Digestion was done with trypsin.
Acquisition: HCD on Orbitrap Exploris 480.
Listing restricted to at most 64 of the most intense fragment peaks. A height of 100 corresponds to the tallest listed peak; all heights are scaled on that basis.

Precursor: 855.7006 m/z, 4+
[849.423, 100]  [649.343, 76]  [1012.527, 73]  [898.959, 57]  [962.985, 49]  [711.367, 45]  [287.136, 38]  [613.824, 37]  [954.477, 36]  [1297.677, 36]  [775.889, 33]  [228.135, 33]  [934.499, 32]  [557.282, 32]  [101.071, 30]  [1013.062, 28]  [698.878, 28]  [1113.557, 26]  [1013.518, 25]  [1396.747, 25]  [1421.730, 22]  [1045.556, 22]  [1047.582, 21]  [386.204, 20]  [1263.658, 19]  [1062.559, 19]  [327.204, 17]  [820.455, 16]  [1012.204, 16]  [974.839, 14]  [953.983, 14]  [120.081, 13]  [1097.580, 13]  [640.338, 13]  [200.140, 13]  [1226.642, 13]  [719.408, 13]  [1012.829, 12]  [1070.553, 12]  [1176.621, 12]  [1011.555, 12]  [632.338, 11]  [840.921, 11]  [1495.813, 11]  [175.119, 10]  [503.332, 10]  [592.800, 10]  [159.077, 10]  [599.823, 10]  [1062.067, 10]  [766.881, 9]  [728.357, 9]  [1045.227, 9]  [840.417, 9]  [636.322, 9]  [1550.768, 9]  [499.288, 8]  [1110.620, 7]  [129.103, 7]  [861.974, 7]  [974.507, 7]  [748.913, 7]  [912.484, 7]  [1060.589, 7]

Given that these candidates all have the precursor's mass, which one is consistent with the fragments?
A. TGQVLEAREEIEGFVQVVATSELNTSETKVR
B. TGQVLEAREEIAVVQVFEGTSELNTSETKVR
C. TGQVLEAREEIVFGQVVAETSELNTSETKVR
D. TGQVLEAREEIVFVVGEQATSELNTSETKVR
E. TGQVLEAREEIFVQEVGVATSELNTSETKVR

TGQVLEAREEIAVVQVFEGTSELNTSETKVR, listed as B.

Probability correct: 99%
Peak annotations: 101.071 -> imm(Q), 120.081 -> imm(F), 159.077 -> b2, 175.119 -> y1, 200.140 -> internal QV-CO, 228.135 -> internal QV, 287.136 -> b3, 327.204 -> internal VVQ, 386.204 -> b4, 499.288 -> b5, 503.332 -> y4, 557.282 -> b10^2, 613.824 -> b11^2, 632.338 -> y11^2, 640.338 -> b12-H2O^2, 649.343 -> b12^2, 698.878 -> b13^2, 711.367 -> y13^2, 719.408 -> y6, 766.881 -> y14-H2O^2, 775.889 -> y14^2, 820.455 -> y7, 840.417 -> y15-H2O^2, 840.921 -> y15-H2O^2 iso1, 849.423 -> y15^2, 861.974 -> b16^2, 898.959 -> y16^2, 934.499 -> y8, 953.983 -> y17-H2O^2, 954.477 -> y17-NH3^2, 962.985 -> y17^2, 974.507 -> y26^3, 974.839 -> y26^3 iso1, 1012.204 -> y27^3, 1012.527 -> y18^2, 1045.227 -> y28^3, 1045.556 -> y28^3 iso1, 1047.582 -> y9, 1070.553 -> b20-NH3^2, 1097.580 -> y20^2, 1113.557 -> b10, 1176.621 -> y10, 1226.642 -> b11, 1263.658 -> y11, 1297.677 -> b12, 1396.747 -> b13, 1421.730 -> y13, 1495.813 -> b14, 1550.768 -> y14